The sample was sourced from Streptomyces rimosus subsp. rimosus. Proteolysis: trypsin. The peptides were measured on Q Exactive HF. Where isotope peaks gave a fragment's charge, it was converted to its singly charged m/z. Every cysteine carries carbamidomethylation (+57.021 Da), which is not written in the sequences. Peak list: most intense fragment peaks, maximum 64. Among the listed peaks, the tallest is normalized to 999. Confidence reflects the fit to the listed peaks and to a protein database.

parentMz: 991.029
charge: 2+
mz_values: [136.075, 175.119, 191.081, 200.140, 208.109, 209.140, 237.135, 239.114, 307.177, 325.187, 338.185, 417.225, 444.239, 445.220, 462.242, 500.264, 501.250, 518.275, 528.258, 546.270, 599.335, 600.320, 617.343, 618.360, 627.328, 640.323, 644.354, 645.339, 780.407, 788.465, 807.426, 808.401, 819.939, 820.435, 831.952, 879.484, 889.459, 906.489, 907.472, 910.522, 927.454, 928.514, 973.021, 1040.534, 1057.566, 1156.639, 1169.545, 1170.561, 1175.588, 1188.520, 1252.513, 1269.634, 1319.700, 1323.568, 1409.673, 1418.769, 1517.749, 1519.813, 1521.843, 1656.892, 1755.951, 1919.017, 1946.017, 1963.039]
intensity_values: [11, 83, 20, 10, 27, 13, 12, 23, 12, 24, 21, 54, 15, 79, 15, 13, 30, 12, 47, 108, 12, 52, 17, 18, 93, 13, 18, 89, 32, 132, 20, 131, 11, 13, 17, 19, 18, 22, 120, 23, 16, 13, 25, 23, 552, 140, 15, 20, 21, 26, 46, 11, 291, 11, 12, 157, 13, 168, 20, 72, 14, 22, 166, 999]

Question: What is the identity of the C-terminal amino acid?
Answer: Arginine (R).

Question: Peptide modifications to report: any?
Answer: No, nothing to report.

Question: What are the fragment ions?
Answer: y1 (175.119), y6 (618.360), y8 (788.465), y11 (1057.566), y12 (1156.639), y13 (1319.700), y14 (1418.769), y15 (1519.813), y16 (1656.892), y17 (1755.951), b3 (325.187), b4 (462.242), y11-NH3 (1040.534), y16-H2O^2 (819.939), y16-NH3^2 (820.435), b2-H2O (208.109), b3-H2O (307.177), b4-H2O (444.239), b4-NH3 (445.220), b5-NH3 (546.270), b6-H2O (644.354), b6-NH3 (645.339), b7-H2O (807.426), b7-NH3 (808.401), b8-H2O (906.489), b8-NH3 (907.472), b11-H2O (1175.588), VH-CO internal (209.140), VH internal (237.135), HT internal (239.114), VHT internal (338.185), HTVY internal (501.250), Imm-Y (136.075)

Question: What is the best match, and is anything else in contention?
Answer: {"QPVHTVYVPGDAVTAGTIR": "99%"}

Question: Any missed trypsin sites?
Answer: Zero missed sites.

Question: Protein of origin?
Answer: Aldolase (SRIMR7_34790, A0ABY3ZD56), residues 42 to 60.

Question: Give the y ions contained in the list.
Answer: y1, y6, y8, y11, y12, y13, y14, y15, y16 and y17.